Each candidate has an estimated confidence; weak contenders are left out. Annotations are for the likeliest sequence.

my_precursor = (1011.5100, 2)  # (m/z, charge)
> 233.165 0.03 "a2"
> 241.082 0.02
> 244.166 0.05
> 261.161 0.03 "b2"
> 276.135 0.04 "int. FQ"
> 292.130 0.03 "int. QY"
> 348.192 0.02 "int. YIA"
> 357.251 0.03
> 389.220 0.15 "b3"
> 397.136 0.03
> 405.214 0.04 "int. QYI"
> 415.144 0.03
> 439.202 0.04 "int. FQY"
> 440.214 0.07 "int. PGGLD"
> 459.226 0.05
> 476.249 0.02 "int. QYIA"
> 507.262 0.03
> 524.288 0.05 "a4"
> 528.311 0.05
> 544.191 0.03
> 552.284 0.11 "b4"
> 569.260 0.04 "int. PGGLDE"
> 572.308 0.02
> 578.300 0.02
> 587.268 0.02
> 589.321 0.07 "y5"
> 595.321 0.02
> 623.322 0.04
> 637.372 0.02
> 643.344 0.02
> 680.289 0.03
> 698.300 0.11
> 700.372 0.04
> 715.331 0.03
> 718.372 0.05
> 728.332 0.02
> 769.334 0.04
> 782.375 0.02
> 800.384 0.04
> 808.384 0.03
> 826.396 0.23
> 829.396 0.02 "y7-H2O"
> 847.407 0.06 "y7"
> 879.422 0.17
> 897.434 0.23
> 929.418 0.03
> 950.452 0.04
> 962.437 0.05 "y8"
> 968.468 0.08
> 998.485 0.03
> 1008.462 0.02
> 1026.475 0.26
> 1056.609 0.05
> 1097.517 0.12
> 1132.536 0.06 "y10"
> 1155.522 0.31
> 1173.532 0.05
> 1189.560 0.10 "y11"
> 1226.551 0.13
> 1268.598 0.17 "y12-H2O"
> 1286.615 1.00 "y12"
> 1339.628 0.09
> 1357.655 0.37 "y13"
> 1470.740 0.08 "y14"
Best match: LFQYIAPGGLDEEKAEEL, very high
Calculated monoisotopic mass: 2020.9993 Da
Precursor error: +3.0 ppm
Bonds covered: 10 of 17
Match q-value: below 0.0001
Protein: Transmembrane protein (BN1205_094880, B6KAE7)
Stretches of unproven order: L1-F2, G9-L10, K14-L18

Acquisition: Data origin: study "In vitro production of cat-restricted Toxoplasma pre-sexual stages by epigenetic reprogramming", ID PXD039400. Species in the dataset: Homo sapiens and Toxoplasma gondii RH. Conditions of this sample: strain: RH AP2XII-1 mAID / AP2XI-2 mAID; material: infected human foreskin fibroblast cells; genotype: AP2XII-1 and AP2XI-2 conditional double knockdown (auxin-inducible degron); treatment: indole-3-acetic acid (AP2 depletion); time: 48 h; medium: DMEM with 10% fetal bovine serum. Protein digestion was performed with trypsin. Measurements were performed with Q Exactive HF as the instrument.